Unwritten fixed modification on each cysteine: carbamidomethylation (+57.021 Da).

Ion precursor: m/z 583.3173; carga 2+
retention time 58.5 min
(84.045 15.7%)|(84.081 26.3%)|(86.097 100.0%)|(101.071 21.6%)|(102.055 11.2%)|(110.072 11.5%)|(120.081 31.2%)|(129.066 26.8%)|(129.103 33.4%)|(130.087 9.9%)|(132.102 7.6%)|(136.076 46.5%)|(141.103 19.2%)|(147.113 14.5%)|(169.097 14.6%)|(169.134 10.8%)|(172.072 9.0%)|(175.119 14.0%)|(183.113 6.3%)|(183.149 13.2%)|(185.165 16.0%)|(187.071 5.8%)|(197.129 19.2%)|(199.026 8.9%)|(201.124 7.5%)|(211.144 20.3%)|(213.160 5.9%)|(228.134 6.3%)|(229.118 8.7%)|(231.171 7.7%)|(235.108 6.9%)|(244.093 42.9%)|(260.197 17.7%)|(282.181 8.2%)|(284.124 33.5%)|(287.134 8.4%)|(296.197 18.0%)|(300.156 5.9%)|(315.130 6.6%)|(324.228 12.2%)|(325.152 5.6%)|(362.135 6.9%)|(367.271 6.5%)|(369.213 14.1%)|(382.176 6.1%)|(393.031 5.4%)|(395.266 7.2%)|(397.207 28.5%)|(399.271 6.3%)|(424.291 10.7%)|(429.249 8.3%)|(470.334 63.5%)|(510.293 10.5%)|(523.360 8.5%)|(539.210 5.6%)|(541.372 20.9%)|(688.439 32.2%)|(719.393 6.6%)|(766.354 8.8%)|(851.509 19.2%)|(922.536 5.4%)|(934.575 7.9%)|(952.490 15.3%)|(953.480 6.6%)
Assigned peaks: y(1) at 147.113; y(2) at 260.197; y(4) at 470.334; y(5) at 541.372; y(6) at 688.439; y(7) at 851.509; y(8) at 922.536; b(2) at 129.066; b(3) at 244.093; b(4) at 315.130; y(1)-H2O at 129.103; y(1)-NH3 at 130.087; a(2) at 101.071; a(4) at 287.134; internal AP-CO at 141.103; internal AP at 169.097; internal PL-CO at 183.149; internal AD at 187.071; internal PL at 211.144; internal AY at 235.108; internal APL at 282.181; internal PLI at 324.228; internal AYF at 382.176; internal APLI at 395.266; internal FAPL at 429.249; Imm-K-NH3 at 84.081; Imm-L/I at 86.097; Imm-F at 120.081; Imm-Y at 136.076
Putative IDs:
1. GADAYFAPLIK, 99%
Modified residues: none | Elemental formula: C56H84N12O15 | Calculated mass: 1164.6179 Da | Intensity explained: 63% | Bond coverage: 8 of 10 | Neutral mass: 1164.620 Da | Order taken from the database: G1-A2, P8-L9

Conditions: Cleavage enzyme: trypsin. The instrument used was Q Exactive.